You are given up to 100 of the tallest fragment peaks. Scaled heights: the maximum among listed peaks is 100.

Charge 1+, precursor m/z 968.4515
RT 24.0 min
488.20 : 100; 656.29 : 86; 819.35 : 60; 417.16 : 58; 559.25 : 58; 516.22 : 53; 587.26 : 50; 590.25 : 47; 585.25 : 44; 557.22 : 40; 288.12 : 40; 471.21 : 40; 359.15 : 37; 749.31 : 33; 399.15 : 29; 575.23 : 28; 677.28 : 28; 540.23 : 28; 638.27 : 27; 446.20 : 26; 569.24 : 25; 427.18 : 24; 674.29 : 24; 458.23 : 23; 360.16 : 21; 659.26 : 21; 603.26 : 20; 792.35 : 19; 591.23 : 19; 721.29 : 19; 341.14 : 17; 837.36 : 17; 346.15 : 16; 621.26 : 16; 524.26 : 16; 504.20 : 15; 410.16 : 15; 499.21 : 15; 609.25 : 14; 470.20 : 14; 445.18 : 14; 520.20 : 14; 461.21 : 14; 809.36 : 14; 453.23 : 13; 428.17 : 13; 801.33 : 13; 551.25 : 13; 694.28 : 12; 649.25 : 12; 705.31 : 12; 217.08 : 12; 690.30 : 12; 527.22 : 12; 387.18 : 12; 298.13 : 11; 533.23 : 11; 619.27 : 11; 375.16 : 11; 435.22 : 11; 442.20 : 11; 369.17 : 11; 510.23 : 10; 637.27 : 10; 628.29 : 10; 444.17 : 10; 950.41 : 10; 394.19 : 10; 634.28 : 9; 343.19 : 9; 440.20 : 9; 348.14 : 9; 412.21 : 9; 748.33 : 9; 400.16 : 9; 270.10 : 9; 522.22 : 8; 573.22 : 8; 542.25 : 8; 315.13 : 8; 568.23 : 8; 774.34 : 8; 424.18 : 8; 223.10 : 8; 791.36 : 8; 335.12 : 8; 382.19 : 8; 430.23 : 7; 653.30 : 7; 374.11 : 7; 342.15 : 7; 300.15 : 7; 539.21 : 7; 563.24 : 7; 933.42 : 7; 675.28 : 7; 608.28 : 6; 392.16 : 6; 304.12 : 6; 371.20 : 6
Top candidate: VESEAASYL, medium, 80% / DLDTAASYL, very low, 20%
The fragments do not clearly separate these candidates.
Ions assigned (best match): b_7-18 at 656.29 | b_8-18 at 819.35 | internal ESEA at 417.16 | b_5 at 516.22 | b_6 at 587.26 | internal SEA at 288.12 | internal SEAA at 359.15 | b_6-18 at 569.24 | b_4-18 at 427.18 | b_7 at 674.29 | b_8 at 837.36 | y_5 at 524.26 | b_4 at 445.18 | a_8 at 809.36 | y_4 at 453.23 | y_4-18 at 435.22 | y_3 at 382.19 | y_6 at 653.30

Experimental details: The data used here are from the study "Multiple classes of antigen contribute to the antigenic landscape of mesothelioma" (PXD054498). Sample organism: Homo sapiens. The experiment did not involve protease digestion of the sample. Acquisition instrument: Bruker Daltonics timsTOF series.